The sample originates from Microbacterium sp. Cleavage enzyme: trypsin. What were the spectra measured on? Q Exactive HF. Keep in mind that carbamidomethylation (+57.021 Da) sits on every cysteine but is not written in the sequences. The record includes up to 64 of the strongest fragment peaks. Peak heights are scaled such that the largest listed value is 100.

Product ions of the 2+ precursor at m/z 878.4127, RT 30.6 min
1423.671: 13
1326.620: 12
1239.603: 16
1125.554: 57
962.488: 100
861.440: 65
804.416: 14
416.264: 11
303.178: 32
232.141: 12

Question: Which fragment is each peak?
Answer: 962.488 = y10, 861.440 = y9, 1125.554 = y11, 303.178 = y3, 1239.603 = y12, 804.416 = y8, 1423.671 = y14, 1326.620 = y13, 232.141 = y2, 416.264 = y4

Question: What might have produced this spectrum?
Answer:
* STSGPSNYTGTTGELAGR [99%]

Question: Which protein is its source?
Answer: DUF4097 domain-containing protein (F6W70_11815, A0AAD3X0Q0, Microbacterium maritypicum), residues 231 to 248 (other genes whose proteins hold it: 1).

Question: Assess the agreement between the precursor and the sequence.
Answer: With a calculated m/z of 878.4108, the error comes to +2.1 ppm.